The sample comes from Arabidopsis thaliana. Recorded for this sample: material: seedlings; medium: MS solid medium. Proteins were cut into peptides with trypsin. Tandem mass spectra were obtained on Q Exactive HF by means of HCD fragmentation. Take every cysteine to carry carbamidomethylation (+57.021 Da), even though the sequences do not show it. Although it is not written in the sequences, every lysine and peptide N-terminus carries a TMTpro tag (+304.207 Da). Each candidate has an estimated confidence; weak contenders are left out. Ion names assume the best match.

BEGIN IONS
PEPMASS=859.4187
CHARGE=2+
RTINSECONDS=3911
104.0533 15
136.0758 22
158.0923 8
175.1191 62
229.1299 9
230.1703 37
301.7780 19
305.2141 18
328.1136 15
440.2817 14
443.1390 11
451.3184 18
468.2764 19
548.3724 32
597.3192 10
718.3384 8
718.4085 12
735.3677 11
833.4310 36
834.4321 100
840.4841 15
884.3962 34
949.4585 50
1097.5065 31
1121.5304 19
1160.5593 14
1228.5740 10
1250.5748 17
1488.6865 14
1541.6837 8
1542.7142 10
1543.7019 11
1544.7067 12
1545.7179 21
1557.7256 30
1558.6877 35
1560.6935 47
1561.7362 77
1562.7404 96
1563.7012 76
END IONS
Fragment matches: 175.1191 = y1, 735.3677 = y6, 834.4321 = y7, 949.4585 = y8, 468.2764 = b1, 597.3192 = b2, 884.3962 = b5, 1097.5065 = b7, 1543.7019 = b11, 158.0923 = y1-NH3, 229.1299 = y2-NH3, 718.3384 = y6-NH3, 440.2817 = a1, 104.0533 = imm M, 136.0758 = imm Y, 305.2141 = tag ion, 1544.7067 = b11 isotope, 1545.7179 = b11 2nd isotope
Sequence: YEGDDVNMMLAR
Reliability: 0.99
Chemical formula: C66[13C]7H117N17[15N]2O24S2 | Calculated mass: 1716.8136 Da | Bonds covered: 7 of 11 | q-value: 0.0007 | Neutral mass: 1716.823 Da